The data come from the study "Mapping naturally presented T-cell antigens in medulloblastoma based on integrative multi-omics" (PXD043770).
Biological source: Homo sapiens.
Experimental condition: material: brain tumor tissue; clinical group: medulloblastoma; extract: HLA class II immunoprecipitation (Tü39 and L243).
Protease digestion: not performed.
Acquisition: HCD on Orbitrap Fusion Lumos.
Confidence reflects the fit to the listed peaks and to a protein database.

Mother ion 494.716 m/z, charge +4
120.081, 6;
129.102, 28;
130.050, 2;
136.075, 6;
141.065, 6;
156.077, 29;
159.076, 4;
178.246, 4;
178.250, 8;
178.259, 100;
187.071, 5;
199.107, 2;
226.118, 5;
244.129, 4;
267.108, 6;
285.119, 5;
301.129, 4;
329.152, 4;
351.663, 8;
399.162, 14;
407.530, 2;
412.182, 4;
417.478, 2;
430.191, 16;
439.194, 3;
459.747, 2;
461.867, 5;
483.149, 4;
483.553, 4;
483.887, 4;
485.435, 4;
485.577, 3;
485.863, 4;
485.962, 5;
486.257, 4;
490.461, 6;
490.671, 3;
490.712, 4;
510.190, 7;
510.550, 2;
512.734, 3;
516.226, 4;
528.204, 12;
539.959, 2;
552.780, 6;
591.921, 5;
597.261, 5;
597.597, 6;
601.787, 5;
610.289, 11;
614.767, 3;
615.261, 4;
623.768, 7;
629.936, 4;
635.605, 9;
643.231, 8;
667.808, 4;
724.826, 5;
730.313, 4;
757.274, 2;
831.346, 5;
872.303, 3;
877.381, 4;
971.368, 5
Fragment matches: y1 +H (156.077), y2 +E (285.119), y3 +N (399.162), y4 +E (528.204), y5 +D (643.231), y6 +N (757.274), y7 +D (872.303), y8 +V (971.368), y10^2+ +FK (623.768), y11^3+ +H (461.867), y12^3+ +Y (516.226), y13^2+ +D (831.346), y14^3+ +K (597.261), y15^3+ +D (635.605), b2 +AD (187.071), b4 +KD (430.191), b6 +YH (730.313), b7 +F (877.381), b7^2+ (439.194), b9^2+ +KV (552.780), b10^2+ +D (610.289), b12^2+ +ND (724.826), b12^3+ (483.553), y2-H2O (267.108), y4-H2O (510.190), y10-H2O^2+ (614.767), y10-NH3^2+ (615.261), b4-H2O (412.182), a2 (159.076), parent-NH3^4+ (490.461), int(DK) (244.129), int(YH) (301.129), imm F (120.081), imm Y (136.075), b12^3+ isotope (483.887), parent-NH3^4+ isotope (490.712), y14^3+ isotope (597.597)
Matches: {"ADKDYHFKVDNDENEH": "high"}
Modified residues: none
Elemental formula: C84H118N24O32
Share of listed intensity explained: 52%
Backbone bonds with an ion: 15 of 15
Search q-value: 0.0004
Source protein: Nucleophosmin (NPM1, P06748)
Position in protein: 25-40
Residues the ladder does not order: none